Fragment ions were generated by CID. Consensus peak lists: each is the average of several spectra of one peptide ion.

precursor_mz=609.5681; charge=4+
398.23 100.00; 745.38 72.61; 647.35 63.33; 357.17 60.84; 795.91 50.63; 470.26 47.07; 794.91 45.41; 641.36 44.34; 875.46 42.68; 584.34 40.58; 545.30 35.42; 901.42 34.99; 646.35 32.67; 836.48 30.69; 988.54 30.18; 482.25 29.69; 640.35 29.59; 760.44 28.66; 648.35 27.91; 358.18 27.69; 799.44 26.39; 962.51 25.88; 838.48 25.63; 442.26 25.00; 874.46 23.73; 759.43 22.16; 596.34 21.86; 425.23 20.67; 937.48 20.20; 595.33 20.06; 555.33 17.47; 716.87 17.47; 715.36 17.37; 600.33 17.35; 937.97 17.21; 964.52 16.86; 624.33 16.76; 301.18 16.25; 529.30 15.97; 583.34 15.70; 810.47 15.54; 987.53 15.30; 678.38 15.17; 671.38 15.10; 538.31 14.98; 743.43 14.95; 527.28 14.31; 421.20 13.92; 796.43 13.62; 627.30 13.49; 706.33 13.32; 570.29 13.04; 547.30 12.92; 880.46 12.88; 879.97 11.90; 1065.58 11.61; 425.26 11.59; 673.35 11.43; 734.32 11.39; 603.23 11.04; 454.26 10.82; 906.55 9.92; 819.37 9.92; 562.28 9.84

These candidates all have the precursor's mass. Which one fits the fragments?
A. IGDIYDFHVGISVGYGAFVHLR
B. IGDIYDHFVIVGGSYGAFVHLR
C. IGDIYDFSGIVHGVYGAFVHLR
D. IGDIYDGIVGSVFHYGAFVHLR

Option D: IGDIYDGIVGSVFHYGAFVHLR. The matched b and y ions number 7 for A, 7 for B, 7 for C and 12 for D.

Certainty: 99%
Assignments: y3 at 425.26 | b5 at 562.28 | y5 at 671.38 | y11^2+ at 673.35 | a7 at 706.33 | y12^2+ at 716.87 | b7 at 734.32 | y13^2+ at 745.38 | y14^2+ at 794.91 | y7 at 799.44 | y16^2+ at 879.97 | y16^2+ isotope at 880.46 | y17^2+ at 937.48 | y17^2+ isotope at 937.97 | y8 at 962.51